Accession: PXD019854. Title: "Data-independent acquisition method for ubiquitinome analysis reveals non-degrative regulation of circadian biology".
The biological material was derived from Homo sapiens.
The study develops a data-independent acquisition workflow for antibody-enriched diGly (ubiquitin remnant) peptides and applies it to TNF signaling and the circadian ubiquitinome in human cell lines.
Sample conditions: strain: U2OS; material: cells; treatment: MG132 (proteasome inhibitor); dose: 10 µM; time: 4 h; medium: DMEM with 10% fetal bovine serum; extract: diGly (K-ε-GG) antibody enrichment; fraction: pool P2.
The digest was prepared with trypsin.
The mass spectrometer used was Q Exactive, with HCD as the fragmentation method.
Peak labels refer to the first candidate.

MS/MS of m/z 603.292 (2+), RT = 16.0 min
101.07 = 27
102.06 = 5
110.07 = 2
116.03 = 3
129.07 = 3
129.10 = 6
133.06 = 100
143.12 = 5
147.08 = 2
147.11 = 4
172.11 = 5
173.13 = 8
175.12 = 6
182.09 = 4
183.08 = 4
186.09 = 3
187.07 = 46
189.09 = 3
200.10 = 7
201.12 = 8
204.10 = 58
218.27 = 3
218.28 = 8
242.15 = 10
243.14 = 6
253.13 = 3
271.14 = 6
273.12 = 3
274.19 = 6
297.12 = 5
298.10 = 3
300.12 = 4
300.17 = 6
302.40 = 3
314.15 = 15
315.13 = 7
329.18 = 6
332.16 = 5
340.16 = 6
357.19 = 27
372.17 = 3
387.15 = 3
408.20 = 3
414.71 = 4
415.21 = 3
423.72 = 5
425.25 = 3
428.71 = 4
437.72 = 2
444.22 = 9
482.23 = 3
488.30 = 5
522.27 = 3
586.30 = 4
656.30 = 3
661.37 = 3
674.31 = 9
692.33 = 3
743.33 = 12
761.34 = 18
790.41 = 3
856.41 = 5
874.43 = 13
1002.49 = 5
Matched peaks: 133.06 is y1, 204.10 is y2, 332.16 is y3, 357.19 is b2, 444.22 is b3, 674.31 is b5, 761.34 is b6, 874.43 is b7, 437.72 is b7^2, 1002.49 is b8, 116.03 is y1-17, 186.09 is y2-18, 187.07 is y2-17, 314.15 is y3-18, 315.13 is y3-17, 340.16 is b2-17, 656.30 is b5-18, 743.33 is b6-18, 372.17 is b6-18^2, 856.41 is b7-18, 428.71 is b7-18^2, 172.11 is int QA-28, 173.13 is int SL-28, 189.09 is int ST, 200.10 is int QA, 201.12 is int SL, 242.15 is int LQ, 329.18 is int SLQ, 101.07 is immonium Q, 102.06 is immonium E
Rank 1: NK(+114.04)STESLQAN
Chance of being right: 99%
PTMs: a diglycine remnant of ubiquitin on K2
Calculated mass: 1204.5684 Da
Backbone bonds with an ion: 7 of 9
Peptide ends: one end was not made by the enzyme